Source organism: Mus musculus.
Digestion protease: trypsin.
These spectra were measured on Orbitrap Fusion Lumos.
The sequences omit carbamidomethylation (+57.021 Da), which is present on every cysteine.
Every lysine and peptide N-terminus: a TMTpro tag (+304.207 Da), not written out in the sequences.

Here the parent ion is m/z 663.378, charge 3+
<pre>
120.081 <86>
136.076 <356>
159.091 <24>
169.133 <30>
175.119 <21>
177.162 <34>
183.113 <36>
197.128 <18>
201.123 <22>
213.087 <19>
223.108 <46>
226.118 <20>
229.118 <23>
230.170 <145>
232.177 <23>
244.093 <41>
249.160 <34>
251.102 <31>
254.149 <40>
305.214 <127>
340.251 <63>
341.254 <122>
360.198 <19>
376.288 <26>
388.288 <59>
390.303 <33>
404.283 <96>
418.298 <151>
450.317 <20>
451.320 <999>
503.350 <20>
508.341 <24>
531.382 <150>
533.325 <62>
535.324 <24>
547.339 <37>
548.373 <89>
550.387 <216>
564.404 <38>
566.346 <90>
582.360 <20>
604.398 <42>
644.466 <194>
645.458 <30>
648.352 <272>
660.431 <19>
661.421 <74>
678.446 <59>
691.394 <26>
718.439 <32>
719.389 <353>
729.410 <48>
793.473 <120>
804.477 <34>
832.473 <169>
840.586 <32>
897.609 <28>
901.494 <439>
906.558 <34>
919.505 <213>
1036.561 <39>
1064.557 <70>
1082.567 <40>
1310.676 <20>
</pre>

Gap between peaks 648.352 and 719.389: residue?
The gap is 71.037, which matches alanine (A), residue mass 71.037.

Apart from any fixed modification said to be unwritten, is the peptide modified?
No modifications to list.

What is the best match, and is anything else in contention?
* VEDALSYLDQVK, probability 99%

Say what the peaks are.
136.076: immonium Y
183.113: internal-LS-H2O
201.123: internal-LS
223.108: internal-SY-CO
229.118: internal-LD
244.093: internal-DQ
251.102: internal-SY
305.214: whole tag
376.288: a1+
404.283: b1+
451.320: y1+
533.325: b2+
550.387: y2+
648.352: b3+
661.421: y3-NH3+
678.446: y3+
691.394: a4+
719.389: b4+
793.473: y4+
804.477: a5+
832.473: b5+
901.494: b6-H2O+
906.558: y5+
919.505: b6+
1064.557: b7-H2O+
1082.567: b7+
1310.676: b9+